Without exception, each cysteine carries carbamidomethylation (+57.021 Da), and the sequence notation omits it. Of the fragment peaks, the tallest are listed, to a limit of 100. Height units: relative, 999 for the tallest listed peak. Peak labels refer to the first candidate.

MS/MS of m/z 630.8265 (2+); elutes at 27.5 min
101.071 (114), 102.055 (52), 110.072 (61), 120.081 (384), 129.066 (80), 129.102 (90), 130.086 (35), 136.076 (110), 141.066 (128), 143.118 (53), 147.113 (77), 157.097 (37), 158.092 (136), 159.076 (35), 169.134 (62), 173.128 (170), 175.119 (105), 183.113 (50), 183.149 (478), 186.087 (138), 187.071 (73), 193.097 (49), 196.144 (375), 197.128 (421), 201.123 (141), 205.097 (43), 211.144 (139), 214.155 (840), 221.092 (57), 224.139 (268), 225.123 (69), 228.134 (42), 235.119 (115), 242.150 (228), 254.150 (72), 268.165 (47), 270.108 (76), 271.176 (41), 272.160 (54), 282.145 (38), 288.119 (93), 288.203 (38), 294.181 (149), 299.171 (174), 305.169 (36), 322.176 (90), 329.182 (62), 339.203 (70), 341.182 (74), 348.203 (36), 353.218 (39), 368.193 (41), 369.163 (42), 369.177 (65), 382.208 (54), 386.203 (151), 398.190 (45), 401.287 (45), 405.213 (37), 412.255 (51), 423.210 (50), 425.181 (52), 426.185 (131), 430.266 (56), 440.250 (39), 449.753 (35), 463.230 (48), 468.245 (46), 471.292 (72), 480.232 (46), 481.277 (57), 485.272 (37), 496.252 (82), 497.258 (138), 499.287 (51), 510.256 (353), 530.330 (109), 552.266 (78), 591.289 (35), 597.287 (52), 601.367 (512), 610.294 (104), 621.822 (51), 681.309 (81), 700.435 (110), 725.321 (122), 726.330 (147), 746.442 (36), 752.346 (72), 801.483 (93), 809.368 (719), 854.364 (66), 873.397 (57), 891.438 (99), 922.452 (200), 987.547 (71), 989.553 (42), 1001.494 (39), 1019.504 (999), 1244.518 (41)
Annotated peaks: 147.11 y1+ +K, 294.18 y2+ +F, 552.27 y4+ +EE, 681.31 y5+ +E, 752.35 y6+ +A, 809.37 y7+ +G, 922.45 y8+ +I, 1019.50 y9+ +P, 510.26 y9++, 242.15 b2+ +QL, 339.20 b3+ +P, 129.10 y1-H2O+, 130.09 y1-NH3+, 405.21 y3-H2O+, 1001.49 y9-H2O+, 224.14 b2-H2O+, 225.12 b2-NH3+, 322.18 b3-NH3+, 101.07 a1+, 214.16 a2+, 621.82 p-H2O++, 129.07 int. GA, 183.15 int. LP-CO, 211.14 int. LP, 268.17 int. PIG, 468.25 int. PIGAE, 597.29 int. PIGAEE, 102.06 imm(E), 120.08 imm(F)
Ranking:
* QLPIGAEEEFK, 99%
PTMs: none | Elemental formula: C57H89N13O19 | Calculated mass: 1259.6398 Da | Cleavages seen: 8 of 10 | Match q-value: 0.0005 | Protein match: Elongation factor G (fusA, Q5ZYP6) | Residues: 168-178 | Termini: one end was not made by the enzyme | Order not fixed by the main ion series: Q1-L2

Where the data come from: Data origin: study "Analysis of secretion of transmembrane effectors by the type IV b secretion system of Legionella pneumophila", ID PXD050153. Species of origin: Legionella pneumophila. Protease for the digest: trypsin. The spectra come from Q Exactive, and fragmentation was by HCD.